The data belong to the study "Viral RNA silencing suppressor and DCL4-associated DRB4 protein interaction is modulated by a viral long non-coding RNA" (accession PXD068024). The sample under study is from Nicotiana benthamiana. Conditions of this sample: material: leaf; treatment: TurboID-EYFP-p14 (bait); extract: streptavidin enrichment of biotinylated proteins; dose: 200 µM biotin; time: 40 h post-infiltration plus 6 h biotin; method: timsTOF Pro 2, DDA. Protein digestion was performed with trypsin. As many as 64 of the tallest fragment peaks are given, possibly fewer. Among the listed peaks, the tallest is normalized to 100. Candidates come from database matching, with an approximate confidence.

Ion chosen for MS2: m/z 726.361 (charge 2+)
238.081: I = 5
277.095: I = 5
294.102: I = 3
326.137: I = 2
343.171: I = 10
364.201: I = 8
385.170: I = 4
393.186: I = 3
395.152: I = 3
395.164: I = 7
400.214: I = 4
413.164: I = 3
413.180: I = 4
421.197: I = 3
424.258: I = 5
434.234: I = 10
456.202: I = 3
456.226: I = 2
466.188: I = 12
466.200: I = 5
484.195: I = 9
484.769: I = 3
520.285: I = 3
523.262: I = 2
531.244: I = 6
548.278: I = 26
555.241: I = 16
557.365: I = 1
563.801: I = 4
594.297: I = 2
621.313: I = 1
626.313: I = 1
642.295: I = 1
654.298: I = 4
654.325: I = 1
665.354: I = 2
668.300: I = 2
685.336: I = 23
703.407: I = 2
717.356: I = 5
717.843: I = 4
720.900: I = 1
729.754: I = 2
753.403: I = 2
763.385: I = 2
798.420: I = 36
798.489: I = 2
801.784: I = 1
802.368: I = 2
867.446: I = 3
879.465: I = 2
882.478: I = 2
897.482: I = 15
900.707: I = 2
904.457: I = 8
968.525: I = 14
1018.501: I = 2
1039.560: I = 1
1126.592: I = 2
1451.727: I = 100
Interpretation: [Gln->pyro-Glu]-QVDSAAVLHNASTR
ID confidence: high
Modifications: cyclisation to pyroglutamate on the N-terminus | Calculated monoisotopic mass: 1450.7165 Da | Cleavages seen: 9 of 13 | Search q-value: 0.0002 | Neutral mass: 1450.707 Da | Residues the ladder does not order: Q1-V2, A11-R14
Matched peaks: 326.137 (b3), 385.170 (a4), 395.152 (b4-H2O), 413.164 (b4), 434.234 (y4), 466.188 (b5-H2O), 484.769 (y9(2+)), 520.285 (y10(2+)), 531.244 (y5-NH3), 548.278 (y5), 555.241 (b6), 563.801 (y11(2+)), 621.313 (y12(2+)), 685.336 (y6), 717.356 (parent-H2O(2+)), 717.843 (parent-NH3(2+)), 798.420 (y7), 897.482 (y8), 904.457 (b9), 968.525 (y9), 1018.501 (b10), 1039.560 (y10), 1126.592 (y11), 1451.727 (parent)